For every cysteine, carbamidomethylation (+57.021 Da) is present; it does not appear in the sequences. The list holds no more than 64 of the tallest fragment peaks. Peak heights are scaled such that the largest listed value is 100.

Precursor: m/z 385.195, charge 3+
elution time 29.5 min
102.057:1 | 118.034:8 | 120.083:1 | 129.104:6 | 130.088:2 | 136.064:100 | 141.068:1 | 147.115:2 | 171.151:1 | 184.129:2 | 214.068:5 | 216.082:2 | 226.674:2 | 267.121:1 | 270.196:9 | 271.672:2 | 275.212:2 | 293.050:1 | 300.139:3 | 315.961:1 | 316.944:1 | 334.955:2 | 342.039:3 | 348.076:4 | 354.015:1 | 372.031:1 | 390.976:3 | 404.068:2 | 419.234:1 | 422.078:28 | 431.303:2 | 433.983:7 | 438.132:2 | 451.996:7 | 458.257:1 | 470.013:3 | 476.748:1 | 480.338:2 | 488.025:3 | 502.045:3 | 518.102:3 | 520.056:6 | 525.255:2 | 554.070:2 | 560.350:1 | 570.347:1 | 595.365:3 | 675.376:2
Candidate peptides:
  SNDLERYEK, 0.90
Calculated mass: 1152.5411 Da | Bonds covered: 3 of 8 | Taxon: Carnobacterium maltaromaticum | Neutral mass: 1152.563 Da | Order taken from the database: S1-N2, L4-E8
Identified fragments:
ion	m/z
y1	147.115
y8-17^2	525.255
y1-17	130.088
y7^2	476.748
y6^2	419.234

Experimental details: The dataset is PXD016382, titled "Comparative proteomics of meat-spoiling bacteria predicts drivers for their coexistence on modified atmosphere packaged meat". Recorded for this sample: material: bacterial cells; medium: meat simulation medium; time: exponential growth phase. Protease used: trypsin. The instrument was Q Exactive HF-X, and the fragmentation method was HCD.